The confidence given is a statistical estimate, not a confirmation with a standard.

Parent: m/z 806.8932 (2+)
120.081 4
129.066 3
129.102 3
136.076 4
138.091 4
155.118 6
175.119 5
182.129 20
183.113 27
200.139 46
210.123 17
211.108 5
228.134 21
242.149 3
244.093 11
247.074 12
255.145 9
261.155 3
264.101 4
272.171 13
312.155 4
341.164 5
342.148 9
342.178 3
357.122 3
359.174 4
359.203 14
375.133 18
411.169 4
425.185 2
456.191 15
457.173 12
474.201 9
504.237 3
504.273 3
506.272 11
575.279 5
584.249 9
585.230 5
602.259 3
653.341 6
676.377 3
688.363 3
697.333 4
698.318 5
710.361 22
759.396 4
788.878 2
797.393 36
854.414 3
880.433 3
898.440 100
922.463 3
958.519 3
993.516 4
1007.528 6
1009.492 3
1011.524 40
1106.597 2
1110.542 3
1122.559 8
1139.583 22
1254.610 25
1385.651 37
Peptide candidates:
1. QVMDQITSGFFSPR | 99%
Calculated mass: 1611.7715 Da; Precursor error: +0.2 ppm; Intensity explained: 81%; Cleavages seen: 12 of 13; Source protein: Alpha-1,4 glucan phosphorylase (pygl, A0A8C4IMS3); Species: Dicentrarchus labrax; Neutral mass: 1611.772 Da; Stretches of unproven order: Q1-V2
Peak identities: 898.44 (y8), 200.14 (a2), 1011.52 (y9), 1385.65 (y12), 797.39 (y7), 1254.61 (y11), 710.36 (y6), 1139.58 (y10), 228.13 (b2), 375.13 (internal MDQ), 210.12 (b2-H2O), 456.19 (b4-H2O), 359.20 (y3), 272.17 (y2), 457.17 (b4-NH3), 247.07 (internal MD), 506.27 (y4), 244.09 (internal DQ), 474.20 (b4), 342.15 (b3-NH3), 255.15 (y2-NH3), 584.25 (b5-H2O), 1122.56 (y10-NH3), 653.34 (y5), 585.23 (b5-NH3), 341.16 (b3-H2O), 211.11 (b2-NH3), 175.12 (y1), 698.32 (b6-NH3), 359.17 (b3), 120.08 (F immonium), 697.33 (b6-H2O), 993.52 (y9-H2O), 342.18 (y3-NH3), 242.15 (internal QI), 880.43 (y8-H2O), 602.26 (b5)

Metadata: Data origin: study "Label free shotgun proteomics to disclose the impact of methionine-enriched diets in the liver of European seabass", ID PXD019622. The biological source of the sample is Dicentrarchus labrax. Sample conditions: material: liver; time: 85 days of feeding. The digesting enzyme was trypsin. Analysis was carried out on Q Exactive.